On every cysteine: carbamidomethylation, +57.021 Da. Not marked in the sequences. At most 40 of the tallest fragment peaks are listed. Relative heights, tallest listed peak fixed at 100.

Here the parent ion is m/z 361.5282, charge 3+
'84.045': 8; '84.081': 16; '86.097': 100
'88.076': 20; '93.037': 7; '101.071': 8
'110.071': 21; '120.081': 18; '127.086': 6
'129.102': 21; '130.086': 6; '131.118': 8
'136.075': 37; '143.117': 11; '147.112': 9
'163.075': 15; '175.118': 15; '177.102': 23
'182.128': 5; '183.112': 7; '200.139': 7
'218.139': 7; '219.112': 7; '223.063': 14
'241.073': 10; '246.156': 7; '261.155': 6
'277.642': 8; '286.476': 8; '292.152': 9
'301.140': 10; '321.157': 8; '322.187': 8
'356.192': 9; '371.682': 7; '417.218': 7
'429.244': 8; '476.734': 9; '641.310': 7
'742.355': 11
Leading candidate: IQVTSHQNR (99%)
Modifications: none; Theoretical neutral mass: 1081.5629 Da; Precursor mass error: -0.1 ppm; Matched intensity: 40%; Cleavages seen: 5 of 8; Neutral mass: 1081.563 Da
Matched peaks:
y1: 175.118
y3: 417.218
y4²⁺: 277.642
y5: 641.310
y5²⁺: 321.157
y6: 742.355
y6²⁺: 371.682
y8-NH3²⁺: 476.734
immonium Q-NH3: 84.045
immonium L/I: 86.097
immonium Q: 101.071
immonium H: 110.071

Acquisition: Sample conditions: genotype: wild type; material: liver. Proteins were cut into peptides with trypsin. The fragmentation method was HCD.